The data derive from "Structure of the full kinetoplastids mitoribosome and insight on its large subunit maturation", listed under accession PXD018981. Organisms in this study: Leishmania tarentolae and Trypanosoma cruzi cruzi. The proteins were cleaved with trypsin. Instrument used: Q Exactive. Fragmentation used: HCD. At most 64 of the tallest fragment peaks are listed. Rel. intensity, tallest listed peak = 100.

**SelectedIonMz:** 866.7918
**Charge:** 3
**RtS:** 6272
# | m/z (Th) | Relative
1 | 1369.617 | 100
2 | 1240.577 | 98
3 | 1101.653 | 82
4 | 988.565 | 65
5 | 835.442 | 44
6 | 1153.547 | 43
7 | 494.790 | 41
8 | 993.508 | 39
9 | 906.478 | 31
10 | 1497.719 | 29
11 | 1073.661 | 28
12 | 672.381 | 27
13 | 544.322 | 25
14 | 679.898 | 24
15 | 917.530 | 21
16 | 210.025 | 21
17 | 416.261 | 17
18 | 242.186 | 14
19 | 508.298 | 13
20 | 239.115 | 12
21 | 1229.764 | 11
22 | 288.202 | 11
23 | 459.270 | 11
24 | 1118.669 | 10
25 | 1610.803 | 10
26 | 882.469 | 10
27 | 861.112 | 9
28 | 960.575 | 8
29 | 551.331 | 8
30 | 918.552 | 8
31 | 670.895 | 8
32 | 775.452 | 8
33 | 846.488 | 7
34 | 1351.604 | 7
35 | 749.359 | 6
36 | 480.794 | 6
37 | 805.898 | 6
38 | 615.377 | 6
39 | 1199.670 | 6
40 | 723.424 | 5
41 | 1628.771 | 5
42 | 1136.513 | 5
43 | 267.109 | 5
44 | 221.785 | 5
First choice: HTLRPAVAAALKESC[Carbamidomethyl]SAYQQQLR
ID confidence: 99%
Mods: carbamidomethylation on C15 | Calculated mass: 2597.3496 Da | Precursor mass error: +1.5 ppm | Source protein: Uncharacterized protein (LtaPh_1708400, A0A640KF08) | Location: 427-449 | Taxon: Leishmania tarentolae | Neutral mass: 2597.354 Da
Fragment assignments: 288.20 y(2) | 416.26 y(3) | 544.32 y(4) | 672.38 y(5) | 835.44 y(6) | 906.48 y(7) | 993.51 y(8) | 1153.55 y(9) | 1240.58 y(10) | 1369.62 y(11) | 1497.72 y(12) | 749.36 y(12)(2+) | 1610.80 y(13) | 805.90 y(13)(2+) | 239.12 b(2) | 508.30 b(4) | 775.45 b(7) | 846.49 b(8) | 917.53 b(9) | 459.27 b(9)(2+) | 988.57 b(10) | 494.79 b(10)(2+) | 1101.65 b(11) | 551.33 b(11)(2+) | 1229.76 b(12) | 615.38 b(12)(2+) | 679.90 b(13)(2+) | 723.42 b(14)(2+) | 882.47 b(17)(2+) | 1136.51 y(9)-17 | 1351.60 y(11)-18 | 670.90 b(13)-18(2+) | 960.58 a(10) | 1073.66 a(11) | 861.11 p-17(3+) | 242.19 int(LK)